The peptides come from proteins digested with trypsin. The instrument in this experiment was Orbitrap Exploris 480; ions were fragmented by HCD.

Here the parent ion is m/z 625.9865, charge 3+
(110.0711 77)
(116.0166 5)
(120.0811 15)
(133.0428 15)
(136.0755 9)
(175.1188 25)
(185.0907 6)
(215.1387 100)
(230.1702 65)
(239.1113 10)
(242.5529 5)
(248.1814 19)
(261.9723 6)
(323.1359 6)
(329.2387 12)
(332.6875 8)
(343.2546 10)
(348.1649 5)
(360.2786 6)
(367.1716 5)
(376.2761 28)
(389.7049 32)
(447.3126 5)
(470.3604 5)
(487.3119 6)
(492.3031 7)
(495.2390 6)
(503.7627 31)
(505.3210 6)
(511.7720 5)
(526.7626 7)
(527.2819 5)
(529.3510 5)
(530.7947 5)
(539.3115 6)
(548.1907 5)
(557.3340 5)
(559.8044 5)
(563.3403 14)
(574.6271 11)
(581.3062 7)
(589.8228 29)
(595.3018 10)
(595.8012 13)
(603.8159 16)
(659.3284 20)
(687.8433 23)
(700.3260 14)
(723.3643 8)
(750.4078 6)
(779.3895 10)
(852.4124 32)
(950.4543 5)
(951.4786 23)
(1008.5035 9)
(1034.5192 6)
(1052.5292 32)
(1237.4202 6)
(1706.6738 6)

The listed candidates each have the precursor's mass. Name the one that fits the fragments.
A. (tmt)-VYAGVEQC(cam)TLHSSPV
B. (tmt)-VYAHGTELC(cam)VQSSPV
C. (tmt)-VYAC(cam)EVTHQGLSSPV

Answer: C, (tmt)-VYAC(cam)EVTHQGLSSPV. Matched ions (b and y): 4 for A, 4 for B and 11 for C.

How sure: very strong, 99%
Peaks accounted for: 215.1387 = y(2); 329.2387 = b(1); 492.3031 = b(2); 563.3403 = b(3); 723.3643 = b(4); 852.4124 = b(5); 951.4786 = b(6); 1052.5292 = b(7); 595.3018 = b(8)^2; 659.3284 = b(9)^2; 687.8433 = b(10)^2; 503.7627 = y(10)-H2O^2; 1034.5192 = b(7)-H2O; 779.3895 = b(12)-NH3^2; 185.0907 = int. SP; 367.1716 = int. THQ; 110.0711 = H immonium; 133.0428 = C(cam) immonium; 136.0755 = Y immonium; 230.1702 = intact tag; 595.8012 = b(8)^2 M+1